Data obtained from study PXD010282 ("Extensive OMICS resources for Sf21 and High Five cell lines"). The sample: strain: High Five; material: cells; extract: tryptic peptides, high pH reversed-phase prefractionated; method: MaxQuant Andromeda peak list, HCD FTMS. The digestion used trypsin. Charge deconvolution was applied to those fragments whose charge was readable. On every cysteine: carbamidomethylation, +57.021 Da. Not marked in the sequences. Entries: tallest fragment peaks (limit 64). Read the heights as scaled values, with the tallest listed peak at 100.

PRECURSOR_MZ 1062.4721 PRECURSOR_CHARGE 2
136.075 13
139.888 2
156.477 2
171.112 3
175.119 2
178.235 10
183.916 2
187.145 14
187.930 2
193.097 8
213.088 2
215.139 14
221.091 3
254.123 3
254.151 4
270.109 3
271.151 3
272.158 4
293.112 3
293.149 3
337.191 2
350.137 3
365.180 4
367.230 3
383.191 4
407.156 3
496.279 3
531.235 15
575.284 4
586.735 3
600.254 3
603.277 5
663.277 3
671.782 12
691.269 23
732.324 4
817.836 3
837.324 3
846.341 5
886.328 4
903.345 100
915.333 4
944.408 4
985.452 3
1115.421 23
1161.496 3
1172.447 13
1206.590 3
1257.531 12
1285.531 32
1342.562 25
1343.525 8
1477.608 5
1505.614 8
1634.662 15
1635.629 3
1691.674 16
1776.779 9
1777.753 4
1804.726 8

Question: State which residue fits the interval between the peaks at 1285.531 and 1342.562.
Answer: The distance between the peaks is 57.031, which fits the residue mass of glycine (G), 57.021.

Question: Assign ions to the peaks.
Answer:
136.075: imm(Y)
171.112: internal GL
187.145: internal LT-CO
193.097: internal GY-CO
213.088: internal PD
215.139: internal LT
221.091: internal GY
254.123: b2-NH3
254.151: internal GLT-H2O
270.109: internal PDG
271.151: b2
272.158: internal GLT
293.112: internal YE
350.137: internal GYE
383.191: internal PDGL
407.156: internal GYEG
531.235: b4
586.735: b10²⁺
603.277: internal PDGLGY
663.277: b12-NH3²⁺
671.782: b12²⁺
691.269: b5
817.836: b14²⁺
837.324: b15-H2O²⁺
846.341: b15²⁺
886.328: b7-NH3
903.345: b7
944.408: b17-H2O²⁺
1115.421: b9
1172.447: b10
1257.531: a11
1285.531: b11
1342.562: b12
1505.614: b13
1634.662: b14
1691.674: b15

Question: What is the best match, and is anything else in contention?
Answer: NRMECPDPDGLGYEGLTLS
Estimated confidence: 99%

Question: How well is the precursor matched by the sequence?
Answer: With a calculated m/z of 1062.4723, the error comes to -0.1 ppm.

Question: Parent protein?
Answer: Vacuolar protein sorting-associated protein 35 (LOC118277349, A0A9R0DG44, Spodoptera frugiperda), residues 805 to 823; number of other genes with the same peptide: 2.

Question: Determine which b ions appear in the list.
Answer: b2, b4, b5, b7, b9, b10, b11, b12, b13, b14 and b15.